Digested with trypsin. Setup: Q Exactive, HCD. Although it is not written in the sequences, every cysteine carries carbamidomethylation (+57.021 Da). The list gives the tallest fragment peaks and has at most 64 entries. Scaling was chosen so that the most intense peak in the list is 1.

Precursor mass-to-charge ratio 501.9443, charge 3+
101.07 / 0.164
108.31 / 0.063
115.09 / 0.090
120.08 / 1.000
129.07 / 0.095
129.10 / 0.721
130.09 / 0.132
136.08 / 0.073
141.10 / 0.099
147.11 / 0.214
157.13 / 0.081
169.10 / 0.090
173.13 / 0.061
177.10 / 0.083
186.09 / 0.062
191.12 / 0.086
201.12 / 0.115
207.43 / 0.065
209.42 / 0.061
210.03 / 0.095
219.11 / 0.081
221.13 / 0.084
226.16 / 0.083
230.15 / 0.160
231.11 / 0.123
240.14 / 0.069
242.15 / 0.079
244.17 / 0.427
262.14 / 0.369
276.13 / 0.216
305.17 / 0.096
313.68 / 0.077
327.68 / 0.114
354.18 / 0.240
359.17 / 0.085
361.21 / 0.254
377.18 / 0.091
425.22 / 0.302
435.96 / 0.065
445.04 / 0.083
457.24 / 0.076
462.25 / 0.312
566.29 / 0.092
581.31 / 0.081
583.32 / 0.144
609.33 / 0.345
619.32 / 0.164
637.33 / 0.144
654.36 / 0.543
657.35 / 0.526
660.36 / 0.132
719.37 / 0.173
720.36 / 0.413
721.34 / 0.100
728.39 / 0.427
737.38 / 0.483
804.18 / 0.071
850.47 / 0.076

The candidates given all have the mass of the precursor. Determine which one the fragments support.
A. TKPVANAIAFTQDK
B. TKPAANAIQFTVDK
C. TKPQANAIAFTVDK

Pick B, TKPAANAIQFTVDK.

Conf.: 99%
Labelled peaks: 101.07 -> imm Q, 120.08 -> imm F, 129.10 -> y1-18, 130.09 -> y1-17, 141.10 -> int PA-28, 147.11 -> y1, 169.10 -> int PA, 173.13 -> int TV-28, 186.09 -> int AN, 201.12 -> int TV, 226.16 -> int KP, 230.15 -> b2, 240.14 -> int PAA, 242.15 -> int IQ, 262.14 -> y2, 276.13 -> int QF, 305.17 -> y5^2+, 327.68 -> b7^2+, 354.18 -> int PAAN, 359.17 -> int QFT-18, 361.21 -> y3, 377.18 -> int QFT, 425.22 -> int PAANA, 462.25 -> y4, 566.29 -> b6-17, 583.32 -> b6, 609.33 -> y5, 637.33 -> b7-17, 654.36 -> b7, 719.37 -> y6-18, 720.36 -> y6-17, 737.38 -> y6, 850.47 -> y7